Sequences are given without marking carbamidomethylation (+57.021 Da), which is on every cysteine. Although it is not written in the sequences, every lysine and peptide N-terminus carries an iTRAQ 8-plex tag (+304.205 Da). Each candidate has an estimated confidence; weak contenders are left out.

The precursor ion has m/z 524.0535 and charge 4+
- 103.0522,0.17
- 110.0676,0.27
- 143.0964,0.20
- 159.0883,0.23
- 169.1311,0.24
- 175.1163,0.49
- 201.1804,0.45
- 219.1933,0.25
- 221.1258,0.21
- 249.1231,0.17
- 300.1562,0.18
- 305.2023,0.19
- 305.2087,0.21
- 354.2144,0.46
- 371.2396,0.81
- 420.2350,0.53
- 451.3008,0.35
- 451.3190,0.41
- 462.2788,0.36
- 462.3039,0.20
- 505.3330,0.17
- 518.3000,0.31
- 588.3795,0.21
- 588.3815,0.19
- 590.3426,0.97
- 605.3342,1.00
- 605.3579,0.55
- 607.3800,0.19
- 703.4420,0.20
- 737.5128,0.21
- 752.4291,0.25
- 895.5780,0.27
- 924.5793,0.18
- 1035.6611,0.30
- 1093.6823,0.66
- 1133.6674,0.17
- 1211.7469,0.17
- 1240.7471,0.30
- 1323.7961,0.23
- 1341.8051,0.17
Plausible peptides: {"KGEIGFTFSFPVR": "confident, 99%"}
Intensity explained: 39%
Source protein: Phosphotransferase (Ahy_B06g079825, A0A444YG84)
Position in protein: 169-181
Protein's organism: Arachis hypogaea
Order not shown by the fragments: G2-G5, P11-V12
Fragment assignments:
- y1, 175.1163
- y3, 371.2396
- y4, 518.3000
- y5, 605.3342
- b1, 737.5128
- b5, 1093.6823
- b6, 1240.7471
- b7, 1341.8051
- y3-NH3, 354.2144
- b7-H2O, 1323.7961
- a3, 895.5780
- internal GEI, 300.1562

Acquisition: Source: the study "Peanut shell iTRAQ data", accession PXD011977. Sample organism: Arachis hypogaea. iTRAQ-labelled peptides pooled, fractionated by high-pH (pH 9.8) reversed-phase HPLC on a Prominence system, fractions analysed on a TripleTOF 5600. The sample: run type: fraction series; material: shell; extract: high-pH reversed-phase peptide fraction; itraq channels: mixed treatment conditions. The enzyme used for digestion was trypsin. The mass spectrometer was TripleTOF 5600.